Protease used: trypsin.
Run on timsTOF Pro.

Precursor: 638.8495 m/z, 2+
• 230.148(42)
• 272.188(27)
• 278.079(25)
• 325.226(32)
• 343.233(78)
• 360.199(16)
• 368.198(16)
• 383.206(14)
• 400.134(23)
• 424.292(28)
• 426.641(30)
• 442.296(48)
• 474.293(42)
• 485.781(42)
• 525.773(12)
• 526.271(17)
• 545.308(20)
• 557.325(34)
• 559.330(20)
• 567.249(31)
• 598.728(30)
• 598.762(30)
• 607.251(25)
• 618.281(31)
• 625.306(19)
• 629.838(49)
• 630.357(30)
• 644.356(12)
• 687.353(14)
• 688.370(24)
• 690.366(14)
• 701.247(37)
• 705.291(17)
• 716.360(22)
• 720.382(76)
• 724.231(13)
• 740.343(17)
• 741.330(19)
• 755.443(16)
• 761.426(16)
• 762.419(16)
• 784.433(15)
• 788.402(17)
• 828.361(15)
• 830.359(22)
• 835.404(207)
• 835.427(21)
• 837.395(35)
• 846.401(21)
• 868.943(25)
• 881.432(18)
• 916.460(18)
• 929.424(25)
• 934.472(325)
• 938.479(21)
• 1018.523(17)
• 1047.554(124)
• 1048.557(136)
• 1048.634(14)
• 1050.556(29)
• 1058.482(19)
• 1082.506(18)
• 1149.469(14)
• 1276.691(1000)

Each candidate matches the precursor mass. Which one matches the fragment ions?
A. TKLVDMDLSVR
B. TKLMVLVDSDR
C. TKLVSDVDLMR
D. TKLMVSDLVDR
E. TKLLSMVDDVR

Candidate A: TKLVDMDLSVR. In terms of matched b and y ions, the counts are 9 for A, 4 for B, 7 for C, 4 for D and 4 for E.

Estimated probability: 99%
Peak annotations:
  720.382 y6
  835.404 y7 +D
  934.472 y8 +V
  1047.554 y9 +L
  230.148 b2 +TK
  343.233 b3 +L
  442.296 b4 +V
  557.325 b5 +D
  688.370 b6 +M
  916.460 y8-H2O
  325.226 b3-H2O
  424.292 b4-H2O
  629.838 p-H2O++
  1276.691 p
  1048.557 y9 isotope